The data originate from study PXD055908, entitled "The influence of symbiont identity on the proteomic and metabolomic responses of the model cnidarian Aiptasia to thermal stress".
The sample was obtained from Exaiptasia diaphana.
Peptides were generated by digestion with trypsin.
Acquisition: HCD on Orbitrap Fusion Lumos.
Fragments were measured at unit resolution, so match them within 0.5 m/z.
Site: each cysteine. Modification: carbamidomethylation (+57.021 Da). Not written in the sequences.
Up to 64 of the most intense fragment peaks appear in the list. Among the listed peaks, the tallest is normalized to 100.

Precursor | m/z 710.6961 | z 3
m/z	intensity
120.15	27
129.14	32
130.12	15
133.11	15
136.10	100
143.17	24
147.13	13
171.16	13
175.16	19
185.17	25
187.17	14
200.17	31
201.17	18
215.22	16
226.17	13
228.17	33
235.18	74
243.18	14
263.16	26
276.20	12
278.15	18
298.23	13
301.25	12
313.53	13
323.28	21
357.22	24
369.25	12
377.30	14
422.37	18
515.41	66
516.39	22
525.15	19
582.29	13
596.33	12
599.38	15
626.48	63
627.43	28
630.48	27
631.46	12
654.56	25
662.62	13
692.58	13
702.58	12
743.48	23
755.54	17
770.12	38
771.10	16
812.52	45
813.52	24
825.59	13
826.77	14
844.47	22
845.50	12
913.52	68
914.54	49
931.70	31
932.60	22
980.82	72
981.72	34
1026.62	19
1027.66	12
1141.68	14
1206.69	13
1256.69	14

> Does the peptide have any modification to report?
None.

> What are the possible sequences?
AVQDNALLVDCSTIDPSIAK
Confidence: 99%

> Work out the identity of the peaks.
980.82 is y18++; 515.41 is y5; 129.14 is y1-H2O; 931.70 is y9; 200.17 is y2-H2O; 630.48 is y6; 143.17 is a2; 743.48 is y7; 516.39 is y5 isotope; 932.60 is y9 isotope; 844.47 is y8; 599.38 is b6; 171.16 is b2; 147.13 is y1; 825.59 is b8; 1206.69 is y11; 582.29 is b6-NH3; 631.46 is y6 isotope; 845.50 is y8 isotope

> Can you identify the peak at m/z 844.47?
m/z 844.47, ion y8, the last 8 residues (TIDPSIAK), charge 1+.

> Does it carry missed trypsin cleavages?
Count: 0.

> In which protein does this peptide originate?
3-hydroxyisobutyrate dehydrogenase (A0A913YAJ3), residues 115 to 134.